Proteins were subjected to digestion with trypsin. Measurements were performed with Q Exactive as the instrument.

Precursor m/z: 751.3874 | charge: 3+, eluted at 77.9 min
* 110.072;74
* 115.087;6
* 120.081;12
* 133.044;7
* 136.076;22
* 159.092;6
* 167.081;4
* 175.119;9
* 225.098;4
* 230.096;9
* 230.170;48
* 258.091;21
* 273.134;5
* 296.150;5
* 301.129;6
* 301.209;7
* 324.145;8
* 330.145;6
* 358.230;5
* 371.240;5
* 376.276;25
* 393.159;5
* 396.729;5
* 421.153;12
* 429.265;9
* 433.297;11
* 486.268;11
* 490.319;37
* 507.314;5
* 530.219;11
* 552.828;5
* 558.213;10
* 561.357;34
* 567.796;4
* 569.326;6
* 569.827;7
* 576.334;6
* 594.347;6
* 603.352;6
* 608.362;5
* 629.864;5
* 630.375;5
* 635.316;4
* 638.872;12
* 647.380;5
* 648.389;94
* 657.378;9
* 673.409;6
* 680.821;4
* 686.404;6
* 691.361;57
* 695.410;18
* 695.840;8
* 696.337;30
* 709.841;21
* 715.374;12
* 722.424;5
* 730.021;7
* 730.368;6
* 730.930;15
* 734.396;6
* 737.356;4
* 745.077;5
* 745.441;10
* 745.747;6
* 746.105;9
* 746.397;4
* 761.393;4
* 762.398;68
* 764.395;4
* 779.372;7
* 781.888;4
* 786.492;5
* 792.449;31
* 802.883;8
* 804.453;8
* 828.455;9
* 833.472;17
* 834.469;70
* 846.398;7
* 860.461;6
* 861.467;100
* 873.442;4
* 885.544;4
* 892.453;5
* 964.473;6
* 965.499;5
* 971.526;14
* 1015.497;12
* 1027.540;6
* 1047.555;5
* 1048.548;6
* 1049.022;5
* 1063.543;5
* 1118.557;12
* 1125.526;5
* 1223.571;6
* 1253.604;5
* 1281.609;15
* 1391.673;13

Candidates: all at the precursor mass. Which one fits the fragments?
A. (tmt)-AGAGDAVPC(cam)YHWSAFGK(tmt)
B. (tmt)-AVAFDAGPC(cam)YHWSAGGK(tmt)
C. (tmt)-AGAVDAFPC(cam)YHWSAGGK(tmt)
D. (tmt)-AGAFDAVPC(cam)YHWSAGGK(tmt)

Candidate D.

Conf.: probable, 90%
Assignments: y1 (376.276), y2 (433.297), y3 (490.319), y4 (561.357), y5 (648.389), y6 (834.469), y7 (971.526), y7++ (486.268), y8++ (567.796), y10 (1391.673), y10++ (696.337), b1 (301.209), b2 (358.230), b3 (429.265), b4 (576.334), b5 (691.361), b6 (762.398), b7 (861.467), b9 (1118.557), b10 (1281.609), b11++ (709.841), b12++ (802.883), b13++ (846.398), y5-H2O (630.375), y11-NH3++ (737.356), a7 (833.472), int(PC(cam)-CO) (230.096), int(PC(cam)) (258.091), int(YH-CO) (273.134), int(HW-CO) (296.150), int(YH) (301.129), int(HW) (324.145), int(PC(cam)Y) (421.153), int(PC(cam)YH) (558.213), imm(H) (110.072), imm(F) (120.081), imm(C(cam)) (133.044), imm(Y) (136.076), imm(W) (159.092), tag ion (230.170)